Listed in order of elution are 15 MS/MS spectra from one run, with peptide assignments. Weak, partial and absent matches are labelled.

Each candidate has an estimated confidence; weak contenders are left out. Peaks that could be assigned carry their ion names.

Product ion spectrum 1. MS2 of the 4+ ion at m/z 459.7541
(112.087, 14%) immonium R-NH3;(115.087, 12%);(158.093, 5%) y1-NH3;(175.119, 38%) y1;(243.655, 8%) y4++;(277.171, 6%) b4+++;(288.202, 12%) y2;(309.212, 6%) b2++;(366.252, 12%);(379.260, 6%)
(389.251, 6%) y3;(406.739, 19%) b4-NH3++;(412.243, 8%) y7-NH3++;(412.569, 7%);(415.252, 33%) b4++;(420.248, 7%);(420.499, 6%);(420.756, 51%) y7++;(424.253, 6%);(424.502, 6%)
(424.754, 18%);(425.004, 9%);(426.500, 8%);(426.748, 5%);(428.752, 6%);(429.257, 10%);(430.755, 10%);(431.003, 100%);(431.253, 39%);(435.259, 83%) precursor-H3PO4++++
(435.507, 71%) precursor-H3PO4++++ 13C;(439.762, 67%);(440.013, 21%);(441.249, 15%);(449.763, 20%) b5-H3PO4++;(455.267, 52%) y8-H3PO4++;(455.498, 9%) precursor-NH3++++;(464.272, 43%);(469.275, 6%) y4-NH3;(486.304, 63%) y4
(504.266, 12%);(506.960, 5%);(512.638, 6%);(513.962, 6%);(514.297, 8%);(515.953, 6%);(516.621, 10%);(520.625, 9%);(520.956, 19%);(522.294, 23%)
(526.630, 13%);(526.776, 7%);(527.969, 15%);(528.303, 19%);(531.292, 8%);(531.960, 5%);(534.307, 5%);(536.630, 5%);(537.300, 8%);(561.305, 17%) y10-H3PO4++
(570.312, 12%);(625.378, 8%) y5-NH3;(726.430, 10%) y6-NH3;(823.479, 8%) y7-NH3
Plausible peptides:
1. [TMTpro]-RRPDS[Phospho]PTRPTLR (confidence 99%)
Bond coverage: 7 of 11 | Protein: [F-actin]-monooxygenase MICAL3 (MICAL3, Q7RTP6) | Location: 1645-1656 | Measured neutral mass: 1834.987 Da | Order not shown by the fragments: R1-R2, P3-D4, P6-R8

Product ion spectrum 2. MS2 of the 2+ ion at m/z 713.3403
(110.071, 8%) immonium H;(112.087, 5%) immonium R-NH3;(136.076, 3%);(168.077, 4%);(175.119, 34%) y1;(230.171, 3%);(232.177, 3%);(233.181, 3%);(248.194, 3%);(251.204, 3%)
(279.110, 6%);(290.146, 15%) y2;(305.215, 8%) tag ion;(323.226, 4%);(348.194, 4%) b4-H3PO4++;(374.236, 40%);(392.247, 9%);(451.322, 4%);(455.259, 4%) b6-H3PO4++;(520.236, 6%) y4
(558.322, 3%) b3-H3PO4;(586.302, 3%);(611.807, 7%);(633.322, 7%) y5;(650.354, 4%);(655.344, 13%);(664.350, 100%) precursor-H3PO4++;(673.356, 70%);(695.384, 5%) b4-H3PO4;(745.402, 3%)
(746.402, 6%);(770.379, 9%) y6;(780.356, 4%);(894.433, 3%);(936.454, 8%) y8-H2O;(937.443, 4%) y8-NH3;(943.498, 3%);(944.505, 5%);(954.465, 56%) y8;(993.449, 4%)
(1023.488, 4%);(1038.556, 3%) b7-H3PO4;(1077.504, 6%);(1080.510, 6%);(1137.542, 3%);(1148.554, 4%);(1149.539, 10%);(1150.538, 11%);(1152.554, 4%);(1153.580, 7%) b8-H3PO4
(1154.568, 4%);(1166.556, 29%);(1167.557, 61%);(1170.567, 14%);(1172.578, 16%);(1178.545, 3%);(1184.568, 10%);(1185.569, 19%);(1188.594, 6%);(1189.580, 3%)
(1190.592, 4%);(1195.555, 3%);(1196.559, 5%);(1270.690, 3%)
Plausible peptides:
1. [TMTpro]-S[Phospho]PSHLTEDR (confidence 99%)
Bond coverage: 6 of 8 | Protein: Zinc finger CCCH domain-containing protein 13 (ZC3H13, Q5T200) | Location: 877-885 | Measured neutral mass: 1424.666 Da | Order not shown by the fragments: P2-S3, T6-E7

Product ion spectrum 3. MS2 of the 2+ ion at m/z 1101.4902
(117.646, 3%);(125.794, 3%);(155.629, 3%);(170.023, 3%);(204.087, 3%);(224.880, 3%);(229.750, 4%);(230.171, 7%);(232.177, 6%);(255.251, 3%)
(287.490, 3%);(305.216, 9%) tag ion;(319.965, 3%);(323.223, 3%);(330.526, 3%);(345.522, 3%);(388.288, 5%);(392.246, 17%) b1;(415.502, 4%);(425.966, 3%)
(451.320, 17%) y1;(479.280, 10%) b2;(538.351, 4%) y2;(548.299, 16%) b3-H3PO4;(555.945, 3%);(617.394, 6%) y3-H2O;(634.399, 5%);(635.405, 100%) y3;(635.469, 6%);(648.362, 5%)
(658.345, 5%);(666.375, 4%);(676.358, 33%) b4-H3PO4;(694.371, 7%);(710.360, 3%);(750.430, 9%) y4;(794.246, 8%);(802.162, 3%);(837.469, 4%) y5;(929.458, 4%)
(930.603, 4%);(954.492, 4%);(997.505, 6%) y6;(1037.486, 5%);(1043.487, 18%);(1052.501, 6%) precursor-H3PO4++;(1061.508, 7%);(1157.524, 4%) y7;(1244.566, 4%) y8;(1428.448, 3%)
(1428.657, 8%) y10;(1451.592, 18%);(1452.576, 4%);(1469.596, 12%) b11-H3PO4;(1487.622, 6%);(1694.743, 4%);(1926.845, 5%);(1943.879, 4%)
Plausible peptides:
1. [TMTpro]-SSS[Phospho]QPSSC[Carbamidomethyl]C[Carbamidomethyl]SDPSK[TMTpro] (confidence 45%)
2. [TMTpro]-SSSQPS[Phospho]SC[Carbamidomethyl]C[Carbamidomethyl]SDPSK[TMTpro] (confidence 45%)
3. [TMTpro]-SSSQPSS[Phospho]C[Carbamidomethyl]C[Carbamidomethyl]SDPSK[TMTpro] (confidence 5%)
Protein: Sequestosome-1 (SQSTM1, Q13501) | Location: 282-295 | Measured neutral mass: 2200.966 Da

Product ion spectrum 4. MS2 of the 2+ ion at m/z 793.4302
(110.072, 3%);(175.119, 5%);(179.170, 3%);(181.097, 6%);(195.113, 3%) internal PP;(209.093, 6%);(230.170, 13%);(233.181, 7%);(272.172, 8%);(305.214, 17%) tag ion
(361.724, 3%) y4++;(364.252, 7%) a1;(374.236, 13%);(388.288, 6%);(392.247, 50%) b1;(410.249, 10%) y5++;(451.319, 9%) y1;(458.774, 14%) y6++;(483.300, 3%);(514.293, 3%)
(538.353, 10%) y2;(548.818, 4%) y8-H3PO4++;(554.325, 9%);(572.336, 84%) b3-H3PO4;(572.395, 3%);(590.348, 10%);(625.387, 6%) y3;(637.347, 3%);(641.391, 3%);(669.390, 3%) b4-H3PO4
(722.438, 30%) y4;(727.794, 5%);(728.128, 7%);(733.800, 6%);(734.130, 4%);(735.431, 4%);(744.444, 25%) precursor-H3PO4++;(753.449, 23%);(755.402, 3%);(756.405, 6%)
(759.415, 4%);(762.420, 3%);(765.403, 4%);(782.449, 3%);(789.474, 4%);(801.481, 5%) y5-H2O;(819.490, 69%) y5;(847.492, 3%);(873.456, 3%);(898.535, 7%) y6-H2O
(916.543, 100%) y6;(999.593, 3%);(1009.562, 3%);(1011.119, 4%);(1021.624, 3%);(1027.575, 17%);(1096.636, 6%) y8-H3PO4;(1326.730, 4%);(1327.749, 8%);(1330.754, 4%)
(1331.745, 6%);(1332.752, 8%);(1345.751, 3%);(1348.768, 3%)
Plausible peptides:
1. [TMTpro]-SPT[Phospho]PPPSSK[TMTpro] (confidence 99%)
Bond coverage: 7 of 8 | Protein: Transcription factor SPT20 homolog (SUPT20H, Q8NEM7) | Location: 492-500 | Measured neutral mass: 1584.846 Da | Order not shown by the fragments: P2-T3

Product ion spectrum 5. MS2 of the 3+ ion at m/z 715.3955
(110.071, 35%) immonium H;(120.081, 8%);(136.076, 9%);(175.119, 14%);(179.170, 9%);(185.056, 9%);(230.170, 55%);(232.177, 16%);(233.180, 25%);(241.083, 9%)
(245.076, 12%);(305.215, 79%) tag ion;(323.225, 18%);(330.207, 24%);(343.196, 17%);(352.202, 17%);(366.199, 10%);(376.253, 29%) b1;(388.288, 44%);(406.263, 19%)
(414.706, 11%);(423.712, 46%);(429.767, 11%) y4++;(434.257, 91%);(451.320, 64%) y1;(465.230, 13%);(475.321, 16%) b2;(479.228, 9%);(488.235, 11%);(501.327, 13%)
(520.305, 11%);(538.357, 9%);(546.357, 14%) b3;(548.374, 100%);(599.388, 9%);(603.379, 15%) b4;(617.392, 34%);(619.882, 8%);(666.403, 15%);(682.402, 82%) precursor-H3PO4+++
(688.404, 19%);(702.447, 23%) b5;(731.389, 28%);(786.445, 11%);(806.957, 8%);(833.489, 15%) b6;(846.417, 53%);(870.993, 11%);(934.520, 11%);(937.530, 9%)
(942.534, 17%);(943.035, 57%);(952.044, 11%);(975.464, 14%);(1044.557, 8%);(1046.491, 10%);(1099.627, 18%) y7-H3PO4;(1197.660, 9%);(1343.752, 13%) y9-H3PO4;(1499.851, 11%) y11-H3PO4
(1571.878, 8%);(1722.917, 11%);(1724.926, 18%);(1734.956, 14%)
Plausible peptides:
1. [TMTpro]-AVAGVMITAS[Phospho]HNRK[TMTpro] with an M+1 precursor (confidence 80%)
2. [TMTpro]-AVAGVMIT[Phospho]ASHNRK[TMTpro] with an M+1 precursor (confidence 15%)
Protein: Glucose 1,6-bisphosphate synthase (PGM2L1, Q6PCE3) | Location: 166-179 | Measured neutral mass: 2143.165 Da (M+1 peak)

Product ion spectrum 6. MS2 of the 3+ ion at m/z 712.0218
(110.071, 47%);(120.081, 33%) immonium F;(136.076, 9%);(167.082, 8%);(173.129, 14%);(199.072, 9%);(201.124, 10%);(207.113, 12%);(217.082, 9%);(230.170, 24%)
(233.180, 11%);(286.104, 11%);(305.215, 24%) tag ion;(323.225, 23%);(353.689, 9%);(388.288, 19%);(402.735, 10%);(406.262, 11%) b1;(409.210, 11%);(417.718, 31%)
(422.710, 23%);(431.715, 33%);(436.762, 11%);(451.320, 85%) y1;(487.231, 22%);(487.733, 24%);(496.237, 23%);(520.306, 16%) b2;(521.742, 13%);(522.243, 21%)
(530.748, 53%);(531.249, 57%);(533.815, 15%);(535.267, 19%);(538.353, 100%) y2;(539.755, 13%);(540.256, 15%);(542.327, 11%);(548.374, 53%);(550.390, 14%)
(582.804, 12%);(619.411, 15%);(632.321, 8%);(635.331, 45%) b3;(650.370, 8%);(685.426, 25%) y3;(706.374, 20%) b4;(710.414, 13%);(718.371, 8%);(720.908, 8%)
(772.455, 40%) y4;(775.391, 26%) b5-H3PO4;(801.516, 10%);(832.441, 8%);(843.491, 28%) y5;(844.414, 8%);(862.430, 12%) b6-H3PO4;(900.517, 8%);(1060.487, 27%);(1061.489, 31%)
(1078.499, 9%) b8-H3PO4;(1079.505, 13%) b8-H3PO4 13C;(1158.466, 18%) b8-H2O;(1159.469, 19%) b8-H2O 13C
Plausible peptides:
1. [TMTpro]-TNDAS[Phospho]SESIASFSK[TMTpro] with an M+2 precursor (confidence 70%)
2. [TMTpro]-TNDASS[Phospho]ESIASFSK[TMTpro] with an M+2 precursor (confidence 25%)
Protein: STE20-related kinase adapter protein alpha (STRADA, Q7RTN6) | Location: 42-55 | Measured neutral mass: 2133.044 Da (M+2 peak)

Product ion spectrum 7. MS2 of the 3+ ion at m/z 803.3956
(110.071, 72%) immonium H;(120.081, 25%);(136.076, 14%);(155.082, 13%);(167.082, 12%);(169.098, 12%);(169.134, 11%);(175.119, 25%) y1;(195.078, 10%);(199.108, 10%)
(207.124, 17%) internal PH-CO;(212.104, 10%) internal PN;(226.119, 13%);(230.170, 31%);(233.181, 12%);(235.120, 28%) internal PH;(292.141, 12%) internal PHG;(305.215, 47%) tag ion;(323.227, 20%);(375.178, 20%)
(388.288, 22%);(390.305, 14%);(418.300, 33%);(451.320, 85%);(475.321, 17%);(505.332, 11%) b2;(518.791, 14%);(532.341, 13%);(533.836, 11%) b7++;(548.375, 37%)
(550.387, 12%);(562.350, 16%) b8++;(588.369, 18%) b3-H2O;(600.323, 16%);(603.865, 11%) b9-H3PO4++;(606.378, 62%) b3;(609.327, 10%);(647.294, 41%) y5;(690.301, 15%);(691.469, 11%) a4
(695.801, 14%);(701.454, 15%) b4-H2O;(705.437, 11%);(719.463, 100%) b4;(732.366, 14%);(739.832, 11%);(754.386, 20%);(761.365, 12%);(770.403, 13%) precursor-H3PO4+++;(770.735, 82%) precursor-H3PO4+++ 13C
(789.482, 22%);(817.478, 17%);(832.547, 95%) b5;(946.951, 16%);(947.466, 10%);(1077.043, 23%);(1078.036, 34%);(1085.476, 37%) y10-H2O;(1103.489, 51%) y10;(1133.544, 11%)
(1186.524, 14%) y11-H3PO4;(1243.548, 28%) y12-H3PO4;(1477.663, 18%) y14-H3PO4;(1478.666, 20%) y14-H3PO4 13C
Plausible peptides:
1. [TMTpro]-SLTLLPHGT[Phospho]PNSASPC[Carbamidomethyl]SQR with an M+1 precursor (confidence 85%)
2. [TMTpro]-SLTLLPHGTPNSAS[Phospho]PC[Carbamidomethyl]SQR with an M+1 precursor (confidence 10%)
Bond coverage: 9 of 18 | Protein: Oxysterol-binding protein-related protein 10 (OSBPL10, Q9BXB5) | Location: 188-206 | Measured neutral mass: 2407.165 Da (M+1 peak) | Order not shown by the fragments: S1-L2, P6-H7, P10-S14, P15-Q18

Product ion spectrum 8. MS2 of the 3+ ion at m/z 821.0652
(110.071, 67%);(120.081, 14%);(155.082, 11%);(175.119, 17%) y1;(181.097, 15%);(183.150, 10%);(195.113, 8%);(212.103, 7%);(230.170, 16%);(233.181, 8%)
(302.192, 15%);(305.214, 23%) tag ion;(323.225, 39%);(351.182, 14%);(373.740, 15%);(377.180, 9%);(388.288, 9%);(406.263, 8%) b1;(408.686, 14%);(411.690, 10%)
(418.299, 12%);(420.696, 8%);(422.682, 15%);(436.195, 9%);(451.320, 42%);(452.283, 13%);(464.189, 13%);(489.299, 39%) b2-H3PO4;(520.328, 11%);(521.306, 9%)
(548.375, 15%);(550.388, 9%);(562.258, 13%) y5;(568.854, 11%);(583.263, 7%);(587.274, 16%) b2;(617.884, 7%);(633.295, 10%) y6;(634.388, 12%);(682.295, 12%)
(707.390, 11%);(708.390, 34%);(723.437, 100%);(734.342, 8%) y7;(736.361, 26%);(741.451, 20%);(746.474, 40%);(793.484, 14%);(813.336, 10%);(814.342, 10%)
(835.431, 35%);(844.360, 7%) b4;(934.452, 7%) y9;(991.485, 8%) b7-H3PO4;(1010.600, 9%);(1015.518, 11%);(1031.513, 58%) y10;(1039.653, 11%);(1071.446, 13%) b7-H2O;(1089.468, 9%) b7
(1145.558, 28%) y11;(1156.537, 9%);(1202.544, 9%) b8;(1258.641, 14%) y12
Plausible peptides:
1. [TMTpro]-TT[Phospho]PC[Carbamidomethyl]SSAIINPLSTAGNSER with an M+1 precursor (confidence 98%)
Bond coverage: 12 of 19 | Protein: Receptor-interacting serine/threonine-protein kinase 2 (RIPK2, O43353) | Location: 411-430 | Measured neutral mass: 2460.174 Da (M+1 peak) | Order not shown by the fragments: P3-C4, S5-A7, L12-S13, G16-E19

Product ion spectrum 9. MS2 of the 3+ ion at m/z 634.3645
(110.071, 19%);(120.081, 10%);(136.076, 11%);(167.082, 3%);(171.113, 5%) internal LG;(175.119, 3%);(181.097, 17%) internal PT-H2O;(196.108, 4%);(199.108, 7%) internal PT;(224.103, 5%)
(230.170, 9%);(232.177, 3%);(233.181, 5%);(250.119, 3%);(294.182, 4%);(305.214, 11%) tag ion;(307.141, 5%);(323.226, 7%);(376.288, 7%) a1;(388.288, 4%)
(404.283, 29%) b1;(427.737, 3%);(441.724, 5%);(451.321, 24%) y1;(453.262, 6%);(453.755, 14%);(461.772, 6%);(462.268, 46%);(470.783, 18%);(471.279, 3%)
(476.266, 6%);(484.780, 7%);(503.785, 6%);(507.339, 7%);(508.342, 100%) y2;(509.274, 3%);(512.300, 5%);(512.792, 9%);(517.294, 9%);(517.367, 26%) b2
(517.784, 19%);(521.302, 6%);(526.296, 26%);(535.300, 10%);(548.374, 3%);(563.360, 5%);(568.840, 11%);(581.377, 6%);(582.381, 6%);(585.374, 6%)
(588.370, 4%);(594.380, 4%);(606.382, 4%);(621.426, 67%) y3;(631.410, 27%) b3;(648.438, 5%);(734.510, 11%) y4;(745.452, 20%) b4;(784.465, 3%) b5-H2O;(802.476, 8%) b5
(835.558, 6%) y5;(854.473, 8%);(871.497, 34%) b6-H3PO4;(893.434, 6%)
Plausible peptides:
1. [TMTpro]-VINNGS[Phospho]PTILGK[TMTpro] (confidence 99%)
Bond coverage: 10 of 11 | Protein: Metastasis-associated protein MTA1 (MTA1, Q13330) | Location: 571-582 | Measured neutral mass: 1900.072 Da | Order not shown by the fragments: S6-P7

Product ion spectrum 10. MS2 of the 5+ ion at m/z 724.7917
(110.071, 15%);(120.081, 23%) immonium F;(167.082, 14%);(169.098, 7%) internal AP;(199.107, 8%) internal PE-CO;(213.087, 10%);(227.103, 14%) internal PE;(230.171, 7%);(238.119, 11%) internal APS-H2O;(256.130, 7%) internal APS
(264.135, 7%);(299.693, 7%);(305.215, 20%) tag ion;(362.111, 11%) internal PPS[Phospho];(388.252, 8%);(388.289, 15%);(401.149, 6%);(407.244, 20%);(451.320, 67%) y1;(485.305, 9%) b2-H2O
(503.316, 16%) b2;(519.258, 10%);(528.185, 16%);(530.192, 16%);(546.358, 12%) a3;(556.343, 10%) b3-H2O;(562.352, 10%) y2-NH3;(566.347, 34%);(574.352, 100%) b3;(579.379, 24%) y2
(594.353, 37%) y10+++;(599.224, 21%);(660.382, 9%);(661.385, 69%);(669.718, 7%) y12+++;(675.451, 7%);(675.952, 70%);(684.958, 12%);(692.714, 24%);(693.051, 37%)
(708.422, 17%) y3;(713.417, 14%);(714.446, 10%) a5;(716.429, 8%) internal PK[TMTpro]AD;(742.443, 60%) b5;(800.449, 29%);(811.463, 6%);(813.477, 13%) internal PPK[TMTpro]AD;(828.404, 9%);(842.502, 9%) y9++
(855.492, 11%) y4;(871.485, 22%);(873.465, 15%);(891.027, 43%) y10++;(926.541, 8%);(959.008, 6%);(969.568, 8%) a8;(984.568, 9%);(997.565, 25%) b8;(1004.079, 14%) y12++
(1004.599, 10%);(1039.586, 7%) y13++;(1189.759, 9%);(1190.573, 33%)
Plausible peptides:
1. [TMTpro]-PTAPAPSAPPS[Phospho]PSAPEPPK[TMTpro]ADLFEQK[TMTpro] (confidence 80%)
2. [TMTpro]-PTAPAPSAPPSPS[Phospho]APEPPK[TMTpro]ADLFEQK[TMTpro] (confidence 15%)
Protein: Protein AF-17 (MLLT6, P55198) | Location: 372-397 | Measured neutral mass: 3618.922 Da

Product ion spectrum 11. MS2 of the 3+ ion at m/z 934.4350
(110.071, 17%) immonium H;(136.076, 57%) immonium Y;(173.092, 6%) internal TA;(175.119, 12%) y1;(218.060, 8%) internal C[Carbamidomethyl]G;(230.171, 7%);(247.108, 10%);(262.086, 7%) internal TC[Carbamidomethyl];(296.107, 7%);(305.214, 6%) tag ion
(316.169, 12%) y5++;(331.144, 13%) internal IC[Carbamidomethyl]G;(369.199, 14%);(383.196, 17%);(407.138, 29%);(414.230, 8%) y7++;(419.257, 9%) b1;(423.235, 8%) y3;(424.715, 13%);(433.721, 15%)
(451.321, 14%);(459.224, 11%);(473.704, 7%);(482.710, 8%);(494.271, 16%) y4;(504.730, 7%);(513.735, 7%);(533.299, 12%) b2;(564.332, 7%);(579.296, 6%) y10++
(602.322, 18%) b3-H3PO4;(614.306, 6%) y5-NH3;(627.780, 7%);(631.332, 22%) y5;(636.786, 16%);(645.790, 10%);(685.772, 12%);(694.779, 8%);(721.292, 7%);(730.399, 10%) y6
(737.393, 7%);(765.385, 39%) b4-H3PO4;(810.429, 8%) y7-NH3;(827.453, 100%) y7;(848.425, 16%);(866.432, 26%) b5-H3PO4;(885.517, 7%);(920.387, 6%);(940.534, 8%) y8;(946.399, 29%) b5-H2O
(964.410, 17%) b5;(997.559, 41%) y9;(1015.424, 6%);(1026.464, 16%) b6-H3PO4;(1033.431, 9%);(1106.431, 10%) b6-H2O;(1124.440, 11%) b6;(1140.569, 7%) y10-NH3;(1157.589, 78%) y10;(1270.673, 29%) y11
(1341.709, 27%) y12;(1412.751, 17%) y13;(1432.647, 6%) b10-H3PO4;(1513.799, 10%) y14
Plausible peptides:
1. [TMTpro]-NNS[Phospho]YTC[Carbamidomethyl]YTAAIC[Carbamidomethyl]GLPVHATFR with an M+1 precursor (confidence 99%)
Bond coverage: 17 of 20 | Protein: Sodium-dependent phosphate transporter 2 (SLC20A2, Q08357) | Location: 383-403 | Measured neutral mass: 2800.283 Da (M+1 peak) | Order not shown by the fragments: S3-T5, T19-F20

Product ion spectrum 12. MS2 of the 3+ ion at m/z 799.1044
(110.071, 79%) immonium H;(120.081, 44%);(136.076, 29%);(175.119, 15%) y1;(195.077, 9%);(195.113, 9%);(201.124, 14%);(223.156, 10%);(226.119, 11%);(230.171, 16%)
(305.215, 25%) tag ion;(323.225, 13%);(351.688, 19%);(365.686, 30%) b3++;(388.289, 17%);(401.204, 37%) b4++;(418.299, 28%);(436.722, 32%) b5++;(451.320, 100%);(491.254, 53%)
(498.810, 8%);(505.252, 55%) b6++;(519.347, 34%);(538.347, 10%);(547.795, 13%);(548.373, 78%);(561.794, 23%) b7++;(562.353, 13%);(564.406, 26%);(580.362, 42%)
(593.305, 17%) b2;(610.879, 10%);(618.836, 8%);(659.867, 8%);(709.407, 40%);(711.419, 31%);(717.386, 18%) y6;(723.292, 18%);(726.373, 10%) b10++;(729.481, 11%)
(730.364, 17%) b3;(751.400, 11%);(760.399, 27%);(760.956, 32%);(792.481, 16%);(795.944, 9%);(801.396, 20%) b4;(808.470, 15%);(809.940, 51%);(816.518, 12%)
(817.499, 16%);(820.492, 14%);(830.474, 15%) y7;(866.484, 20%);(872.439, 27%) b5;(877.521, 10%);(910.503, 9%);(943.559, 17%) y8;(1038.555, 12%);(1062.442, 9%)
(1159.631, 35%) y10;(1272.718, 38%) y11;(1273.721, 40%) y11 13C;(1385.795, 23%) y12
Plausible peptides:
1. [TMTpro]-C[Carbamidomethyl]QHAAHIISELILTAQER with an M+1 precursor (confidence 99%)
Bond coverage: 11 of 17 | Protein: Far upstream element-binding protein 3 (FUBP3, Q96I24) | Location: 310-327 | Measured neutral mass: 2394.291 Da (M+1 peak) | Order not shown by the fragments: C1-Q2, S9-E10, L13-E17

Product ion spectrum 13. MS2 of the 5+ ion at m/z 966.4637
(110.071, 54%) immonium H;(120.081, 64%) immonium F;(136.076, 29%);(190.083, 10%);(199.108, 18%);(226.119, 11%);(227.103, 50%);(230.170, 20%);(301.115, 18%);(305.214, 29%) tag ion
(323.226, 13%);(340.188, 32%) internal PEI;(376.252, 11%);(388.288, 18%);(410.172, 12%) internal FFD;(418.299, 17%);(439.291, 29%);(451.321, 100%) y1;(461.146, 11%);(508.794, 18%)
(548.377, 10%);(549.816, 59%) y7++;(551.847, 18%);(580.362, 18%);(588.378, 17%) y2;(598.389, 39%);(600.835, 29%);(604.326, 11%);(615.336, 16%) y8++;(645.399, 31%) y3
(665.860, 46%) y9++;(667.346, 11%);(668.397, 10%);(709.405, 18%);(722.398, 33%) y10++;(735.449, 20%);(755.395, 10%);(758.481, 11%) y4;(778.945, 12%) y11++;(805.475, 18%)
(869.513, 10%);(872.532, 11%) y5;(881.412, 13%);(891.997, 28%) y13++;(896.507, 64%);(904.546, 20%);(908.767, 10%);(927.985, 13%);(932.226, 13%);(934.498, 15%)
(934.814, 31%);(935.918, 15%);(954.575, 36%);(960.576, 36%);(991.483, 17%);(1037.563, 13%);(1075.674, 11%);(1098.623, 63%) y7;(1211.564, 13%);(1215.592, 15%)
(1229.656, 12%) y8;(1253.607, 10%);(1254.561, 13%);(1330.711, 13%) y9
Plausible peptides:
1. [TMTpro]-QC[Carbamidomethyl]C[Carbamidomethyl]SGK[TMTpro]GDMSDEDDENEFFDAPEIITMPENLGHK[TMTpro] (confidence 90%)
Bond coverage: 11 of 33 | Protein: Oxysterol-binding protein 1 (OSBP, P22059) | Location: 342-375 | Measured neutral mass: 4827.282 Da | Order not shown by the fragments: Q1-A21, P22-E23, P28-E29

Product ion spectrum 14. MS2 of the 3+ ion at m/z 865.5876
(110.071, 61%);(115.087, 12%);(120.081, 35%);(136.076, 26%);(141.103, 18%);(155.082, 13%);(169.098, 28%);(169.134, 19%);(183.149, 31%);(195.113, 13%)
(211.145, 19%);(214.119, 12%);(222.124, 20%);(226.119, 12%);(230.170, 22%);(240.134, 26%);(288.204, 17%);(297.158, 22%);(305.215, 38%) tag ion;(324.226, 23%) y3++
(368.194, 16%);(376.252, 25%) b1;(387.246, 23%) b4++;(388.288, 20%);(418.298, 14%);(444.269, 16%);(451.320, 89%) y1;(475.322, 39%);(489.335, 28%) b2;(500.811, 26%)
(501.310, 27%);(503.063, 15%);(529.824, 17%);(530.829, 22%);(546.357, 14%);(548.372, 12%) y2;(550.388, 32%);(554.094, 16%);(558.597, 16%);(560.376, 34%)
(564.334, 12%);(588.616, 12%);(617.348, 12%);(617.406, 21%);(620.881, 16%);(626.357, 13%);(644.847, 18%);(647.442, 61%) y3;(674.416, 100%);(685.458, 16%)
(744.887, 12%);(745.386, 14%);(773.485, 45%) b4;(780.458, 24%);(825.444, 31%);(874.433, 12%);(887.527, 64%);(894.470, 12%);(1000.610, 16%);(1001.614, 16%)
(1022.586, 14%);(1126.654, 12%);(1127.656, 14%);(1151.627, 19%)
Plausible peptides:
1. [TMTpro]-ALQRLVK[TMTpro]K[TMTpro]PVPK[TMTpro] with an M+1 precursor (confidence 99%)
Bond coverage: 6 of 11 | Protein: Arginine-glutamic acid dipeptide repeats protein (RERE, Q9P2R6) | Location: 379-390 | Measured neutral mass: 2593.741 Da (M+1 peak) | Order not shown by the fragments: Q3-R4, L5-P9

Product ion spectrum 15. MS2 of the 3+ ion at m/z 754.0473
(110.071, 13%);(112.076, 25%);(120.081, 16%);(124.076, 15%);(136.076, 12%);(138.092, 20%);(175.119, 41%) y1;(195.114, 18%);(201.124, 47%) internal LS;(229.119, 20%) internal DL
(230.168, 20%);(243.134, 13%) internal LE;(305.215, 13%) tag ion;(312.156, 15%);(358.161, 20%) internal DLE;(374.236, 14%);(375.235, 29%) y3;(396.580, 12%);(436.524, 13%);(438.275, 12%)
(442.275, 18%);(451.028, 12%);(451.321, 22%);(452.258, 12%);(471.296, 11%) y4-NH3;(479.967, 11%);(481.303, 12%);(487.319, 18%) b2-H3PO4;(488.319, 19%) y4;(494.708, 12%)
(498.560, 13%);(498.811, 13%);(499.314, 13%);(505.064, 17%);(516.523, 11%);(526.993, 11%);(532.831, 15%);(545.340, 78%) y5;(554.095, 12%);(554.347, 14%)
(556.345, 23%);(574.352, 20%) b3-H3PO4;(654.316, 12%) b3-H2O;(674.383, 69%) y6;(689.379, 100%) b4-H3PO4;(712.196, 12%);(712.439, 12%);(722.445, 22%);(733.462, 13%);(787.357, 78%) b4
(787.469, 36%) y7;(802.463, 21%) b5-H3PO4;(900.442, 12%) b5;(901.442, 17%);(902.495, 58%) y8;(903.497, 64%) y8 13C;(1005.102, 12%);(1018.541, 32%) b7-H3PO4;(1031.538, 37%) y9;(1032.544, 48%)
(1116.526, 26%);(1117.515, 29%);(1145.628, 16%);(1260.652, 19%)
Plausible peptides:
1. [TMTpro]-S[Phospho]LSDLTDLEDIEGLTVR (confidence 95%)
Bond coverage: 10 of 16 | Protein: E3 ubiquitin-protein ligase rififylin (RFFL, Q8WZ73) | Location: 240-256 | Measured neutral mass: 2259.120 Da | Order not shown by the fragments: S1-D4, T6-L8, T15-V16

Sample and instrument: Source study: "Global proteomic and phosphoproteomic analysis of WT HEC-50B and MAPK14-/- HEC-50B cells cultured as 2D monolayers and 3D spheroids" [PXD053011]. The biological source of the sample is Homo sapiens. The sample: strain: HEC-50B; material: cells; time: 12 days culture; extract: phosphopeptides (Fe-NTA enrichment); mixed conditions: wild type and MAPK14 knockout, 2D monolayer and 3D spheroid; fraction: 3. The digestion used trypsin. The peptide ions were fragmented by HCD; the mass spectrometer was Orbitrap Exploris 480.